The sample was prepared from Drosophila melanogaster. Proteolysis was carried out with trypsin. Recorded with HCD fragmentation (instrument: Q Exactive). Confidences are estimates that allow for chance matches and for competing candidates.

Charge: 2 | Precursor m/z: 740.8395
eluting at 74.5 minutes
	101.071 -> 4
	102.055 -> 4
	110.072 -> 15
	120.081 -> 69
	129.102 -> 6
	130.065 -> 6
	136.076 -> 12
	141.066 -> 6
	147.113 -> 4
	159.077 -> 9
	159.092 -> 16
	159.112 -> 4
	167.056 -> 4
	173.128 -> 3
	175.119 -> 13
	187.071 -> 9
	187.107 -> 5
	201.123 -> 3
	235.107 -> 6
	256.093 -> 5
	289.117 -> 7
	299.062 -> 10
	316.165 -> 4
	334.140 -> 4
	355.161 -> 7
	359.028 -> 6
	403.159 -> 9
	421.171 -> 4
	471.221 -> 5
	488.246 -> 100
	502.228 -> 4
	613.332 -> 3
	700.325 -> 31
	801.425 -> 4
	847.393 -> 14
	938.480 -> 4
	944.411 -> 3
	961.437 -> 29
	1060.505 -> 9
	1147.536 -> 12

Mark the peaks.
175.119  y1
488.246  y4
700.325  y6
847.393  y7
961.437  y8
1060.505  y9
1147.536  y10
187.071  b2
334.140  b3
421.171  b4
471.221  y4-NH3
944.411  y8-NH3
403.159  b4-H2O
502.228  b5-H2O
159.077  a2
159.112  int SV-CO
187.107  int SV
235.107  int FS
102.055  E immonium
120.081  F immonium

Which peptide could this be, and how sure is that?
- N[+0.9840]AFSVNFPDPSER, probability 98%

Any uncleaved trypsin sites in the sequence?
There are none.

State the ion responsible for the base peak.
The signal at m/z 488.246 corresponds to y4, namely the last 4 residues (PSER), charge 1+.